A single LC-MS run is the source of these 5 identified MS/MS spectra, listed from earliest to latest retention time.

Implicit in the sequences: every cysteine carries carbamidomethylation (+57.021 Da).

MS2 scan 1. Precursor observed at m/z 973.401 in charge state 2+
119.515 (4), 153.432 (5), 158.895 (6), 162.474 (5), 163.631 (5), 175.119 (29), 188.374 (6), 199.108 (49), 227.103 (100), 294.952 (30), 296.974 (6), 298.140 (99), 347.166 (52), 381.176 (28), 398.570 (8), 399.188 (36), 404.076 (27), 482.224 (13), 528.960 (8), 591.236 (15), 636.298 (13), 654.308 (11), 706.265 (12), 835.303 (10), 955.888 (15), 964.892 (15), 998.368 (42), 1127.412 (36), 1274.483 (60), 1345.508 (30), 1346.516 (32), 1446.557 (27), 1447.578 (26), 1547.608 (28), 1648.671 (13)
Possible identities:
  PEATTTAFEYEDEDGDR: confident, 99%
Chemical formula: C81H116N20O36; From protein: Dual specificity mitogen-activated protein kinase kinase 5 (MAP2K5, Q13163)
Identified fragments: y1 = 175.119, a2 = 199.108, b2 = 227.103, b3 = 298.140, y3 = 347.166, b4-H2O = 381.176, b4 = 399.188, b5-H2O = 482.224, y5 = 591.236, b7-H2O = 654.308, y6 = 706.265, y7 = 835.303, p-NH3++ = 964.892, y8 = 998.368, y9 = 1127.412, y10 = 1274.483, y11 = 1345.508, y11 isotope = 1346.516, y12 = 1446.557, y13 = 1547.608, y14 = 1648.671

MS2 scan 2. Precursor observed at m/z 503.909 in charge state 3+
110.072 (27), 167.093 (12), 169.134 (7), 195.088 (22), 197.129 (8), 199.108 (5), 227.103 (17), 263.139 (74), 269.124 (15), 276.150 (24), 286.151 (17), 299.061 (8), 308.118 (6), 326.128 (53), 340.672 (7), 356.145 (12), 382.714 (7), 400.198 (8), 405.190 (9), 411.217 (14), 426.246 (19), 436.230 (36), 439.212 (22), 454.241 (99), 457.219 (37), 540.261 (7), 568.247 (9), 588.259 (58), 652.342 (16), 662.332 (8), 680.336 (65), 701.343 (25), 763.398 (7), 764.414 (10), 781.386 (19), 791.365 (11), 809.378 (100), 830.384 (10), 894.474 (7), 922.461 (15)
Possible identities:
  ERPAPEELMGHPF: confident, 99%
Chemical formula: C67H100N18O20S; From protein: Dual specificity mitogen-activated protein kinase kinase 5 (MAP2K5, Q13163)
Identified fragments: imm H = 110.072, internal GH-CO = 167.093, internal GH = 195.088, internal PE-CO = 199.108, internal PE = 227.103, y2 = 263.139, b2-NH3 = 269.124, b5++ = 276.150, b2 = 286.151, internal MGH = 326.128, b6++ = 340.672, internal PEE = 356.145, y3 = 400.198, b7++ = 405.190, a4 = 426.246, b4-H2O = 436.230, y4-H2O = 439.212, b4 = 454.241, y4 = 457.219, y5 = 588.259, a6 = 652.342, b6 = 680.336, y6 = 701.343, a7 = 781.386, b7-H2O = 791.365, b7 = 809.378, y7 = 830.384, a8 = 894.474, b8 = 922.461

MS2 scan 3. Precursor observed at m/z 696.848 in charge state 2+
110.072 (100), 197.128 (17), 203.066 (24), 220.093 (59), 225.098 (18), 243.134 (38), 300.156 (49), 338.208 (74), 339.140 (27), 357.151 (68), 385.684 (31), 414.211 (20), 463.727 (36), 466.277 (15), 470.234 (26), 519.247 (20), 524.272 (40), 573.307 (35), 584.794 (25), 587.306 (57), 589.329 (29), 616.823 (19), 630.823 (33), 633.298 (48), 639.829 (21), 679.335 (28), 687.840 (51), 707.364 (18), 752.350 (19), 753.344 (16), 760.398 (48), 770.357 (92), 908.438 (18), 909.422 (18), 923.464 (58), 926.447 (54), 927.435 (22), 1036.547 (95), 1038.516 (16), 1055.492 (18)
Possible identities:
  [Gln->pyro-Glu]-QILEGVHYLHSN: confident, 99%
Chemical formula: C63H93N17O19; From protein: Mitogen-activated protein kinase kinase kinase 2 (MAP3K2, Q9Y2U5)
Identified fragments: imm H = 110.072, a2 = 197.128, y2-NH3 = 203.066, y2 = 220.093, internal HS = 225.098, internal LE = 243.134, internal LEG = 300.156, b3 = 338.208, y3-H2O = 339.140, y3 = 357.151, y6++ = 385.684, internal HYL = 414.211, y8++ = 463.727, y4 = 470.234, y9-H2O++ = 519.247, b5 = 524.272, y10++ = 584.794, b10++ = 587.306, b11++ = 630.823, y5 = 633.298, p-H2O++ = 687.840, y6-H2O = 752.350, b7 = 760.398, y6 = 770.357, y8-H2O = 908.438, y8-NH3 = 909.422, b8 = 923.464, y8 = 926.447, b9 = 1036.547, y9 = 1055.492

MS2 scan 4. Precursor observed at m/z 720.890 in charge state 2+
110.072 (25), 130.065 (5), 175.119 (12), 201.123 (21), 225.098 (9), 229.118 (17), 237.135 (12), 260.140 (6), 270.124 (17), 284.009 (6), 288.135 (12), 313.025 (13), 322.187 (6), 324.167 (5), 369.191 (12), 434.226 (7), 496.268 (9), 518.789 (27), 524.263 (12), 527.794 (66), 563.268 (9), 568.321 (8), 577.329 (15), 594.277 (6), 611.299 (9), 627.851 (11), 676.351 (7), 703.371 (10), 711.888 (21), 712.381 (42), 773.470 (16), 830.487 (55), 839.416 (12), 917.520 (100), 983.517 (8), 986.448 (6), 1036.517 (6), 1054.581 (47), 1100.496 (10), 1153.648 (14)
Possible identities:
  WTVHSGPQLLFR: confident, 99%
Chemical formula: C68H101N19O16; From protein: Dual specificity mitogen-activated protein kinase kinase 5 (MAP2K5, Q13163)
Identified fragments: imm H = 110.072, y1 = 175.119, internal TV = 201.123, internal HS = 225.098, internal VH = 237.135, a2 = 260.140, b2-H2O = 270.124, b2 = 288.135, y2 = 322.187, internal VHS = 324.167, b3-H2O = 369.191, a4 = 496.268, y9-H2O++ = 518.789, b4 = 524.263, y9++ = 527.794, y10-H2O++ = 568.321, y10++ = 577.329, b5 = 611.299, y11++ = 627.851, p-H2O++ = 711.888, p-NH3++ = 712.381, y6 = 773.470, y7 = 830.487, y8 = 917.520, y9 = 1054.581, y10 = 1153.648

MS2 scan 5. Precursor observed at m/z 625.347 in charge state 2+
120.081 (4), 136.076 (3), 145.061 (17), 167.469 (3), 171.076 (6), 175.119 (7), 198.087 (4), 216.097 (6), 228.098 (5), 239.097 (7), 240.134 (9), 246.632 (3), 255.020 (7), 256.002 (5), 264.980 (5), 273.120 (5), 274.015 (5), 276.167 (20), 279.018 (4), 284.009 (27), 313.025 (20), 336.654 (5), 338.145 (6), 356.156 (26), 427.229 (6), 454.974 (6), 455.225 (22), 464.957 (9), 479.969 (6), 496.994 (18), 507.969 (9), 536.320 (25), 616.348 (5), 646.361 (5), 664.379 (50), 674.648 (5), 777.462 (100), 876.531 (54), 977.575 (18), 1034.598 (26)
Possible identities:
  SGAGTVLQFLTR: confident, 99%
Chemical formula: C55H92N16O17; From protein: Voltage-dependent calcium channel beta subunit-associated regulatory protein (CBARP, Q8N350)
Identified fragments: imm F = 120.081, b2 = 145.061, y1 = 175.119, b3-H2O = 198.087, b3 = 216.097, b4 = 273.120, y2 = 276.167, b5-H2O = 356.156, b6-H2O = 455.225, y4 = 536.320, p-H2O++ = 616.348, y5-H2O = 646.361, y5 = 664.379, y6 = 777.462, y7 = 876.531, y8 = 977.575, y9 = 1034.598

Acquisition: The sample analysed here came from Homo sapiens. MS2 fragmentation method: HCD.